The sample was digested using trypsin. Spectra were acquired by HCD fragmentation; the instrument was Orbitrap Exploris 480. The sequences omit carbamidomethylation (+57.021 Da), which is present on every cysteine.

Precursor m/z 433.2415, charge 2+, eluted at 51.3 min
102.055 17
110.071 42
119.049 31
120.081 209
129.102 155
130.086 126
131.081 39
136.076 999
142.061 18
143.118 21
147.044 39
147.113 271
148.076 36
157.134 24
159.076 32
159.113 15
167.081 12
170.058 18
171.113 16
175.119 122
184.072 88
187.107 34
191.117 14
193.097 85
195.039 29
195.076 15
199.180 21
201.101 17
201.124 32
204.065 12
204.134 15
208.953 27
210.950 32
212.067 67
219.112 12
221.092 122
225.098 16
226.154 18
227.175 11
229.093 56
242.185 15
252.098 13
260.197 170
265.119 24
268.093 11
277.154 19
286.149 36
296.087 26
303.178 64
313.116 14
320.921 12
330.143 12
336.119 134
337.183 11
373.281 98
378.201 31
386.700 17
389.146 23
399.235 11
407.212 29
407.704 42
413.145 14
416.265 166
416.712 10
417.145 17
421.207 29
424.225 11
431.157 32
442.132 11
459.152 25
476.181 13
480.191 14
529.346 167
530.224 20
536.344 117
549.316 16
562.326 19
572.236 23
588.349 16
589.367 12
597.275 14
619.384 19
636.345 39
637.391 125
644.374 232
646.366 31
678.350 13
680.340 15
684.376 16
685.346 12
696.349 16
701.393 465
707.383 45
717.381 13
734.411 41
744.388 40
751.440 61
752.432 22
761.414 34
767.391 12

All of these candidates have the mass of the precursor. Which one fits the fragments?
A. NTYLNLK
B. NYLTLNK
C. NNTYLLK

C
b and y ion matches: 3 for A, 2 for B and 8 for C.

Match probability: 0.99
Ion assignments: 136.08 -> immonium Y, 147.11 -> y1, 260.20 -> y2, 129.10 -> y1-H2O, 130.09 -> y1-NH3, 637.39 -> y5, 536.34 -> y4, 373.28 -> y3, 212.07 -> b2-NH3, 751.44 -> y6, 229.09 -> b2, 734.41 -> y6-NH3, 378.20 -> TYL internal, 619.38 -> y5-H2O, 201.10 -> a2, 242.19 -> y2-H2O, 313.12 -> b3-NH3, 476.18 -> b4-NH3, 330.14 -> b3
Likely interfering peptide: YGDIIQR (2+), giving 175.12 -> y1, 221.09 -> b2, 303.18 -> y2, 336.12 -> b3, 529.35 -> y4, 644.37 -> y5, 701.39 -> y6